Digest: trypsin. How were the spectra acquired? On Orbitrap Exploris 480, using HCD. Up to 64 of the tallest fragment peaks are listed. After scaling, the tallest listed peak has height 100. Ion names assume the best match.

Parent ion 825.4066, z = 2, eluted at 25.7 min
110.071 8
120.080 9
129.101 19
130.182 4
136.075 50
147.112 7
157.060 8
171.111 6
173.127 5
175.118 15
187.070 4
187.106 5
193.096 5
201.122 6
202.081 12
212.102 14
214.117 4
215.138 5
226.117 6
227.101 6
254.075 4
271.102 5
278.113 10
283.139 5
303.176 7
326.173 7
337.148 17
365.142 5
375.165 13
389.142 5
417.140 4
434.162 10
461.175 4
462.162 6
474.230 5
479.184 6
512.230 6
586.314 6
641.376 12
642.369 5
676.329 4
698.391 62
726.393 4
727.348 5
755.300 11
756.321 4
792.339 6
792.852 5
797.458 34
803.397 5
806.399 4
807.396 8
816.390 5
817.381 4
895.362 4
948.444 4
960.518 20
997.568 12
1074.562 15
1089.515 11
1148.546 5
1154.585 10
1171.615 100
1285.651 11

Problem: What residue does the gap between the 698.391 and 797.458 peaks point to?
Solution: The peaks are 99.067 apart, matching valine (V) with residue mass 99.068.

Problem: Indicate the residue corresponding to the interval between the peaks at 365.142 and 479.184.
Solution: A difference of 114.042 is observed; it matches asparagine (N), residue mass 114.043.

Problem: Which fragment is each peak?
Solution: 136.08 [imm(Y)] | 175.12 [y1+] | 202.08 [b3+] | 212.10 [internal NP] | 226.12 [internal PQ] | 278.11 [internal YN] | 283.14 [internal GPQ] | 303.18 [y2+] | 337.15 [a4+] | 365.14 [b4+] | 375.17 [internal YNP] | 461.18 [b5-H2O+] | 462.16 [b5-NH3+] | 474.23 [internal PNYV] | 479.18 [b5+] | 586.31 [y10++] | 641.38 [y5+] | 698.39 [y6+] | 797.46 [y7+] | 816.39 [p-H2O++] | 960.52 [y8+] | 1074.56 [y9+] | 1154.59 [y10-NH3+] | 1171.62 [y10+] | 1285.65 [y11+]

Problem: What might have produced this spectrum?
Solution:
- SGGYNPNYVGPQIQR (0.99)

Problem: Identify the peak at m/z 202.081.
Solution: It is b3+ at m/z 202.081: the first 3 residues (SGG), charge 1+.

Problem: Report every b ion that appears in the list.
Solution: b3, b4 and b5.

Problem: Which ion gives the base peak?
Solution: The ion observed at m/z 1171.615 is y10+. It represents the last 10 residues (PNYVGPQIQR), charge 1+.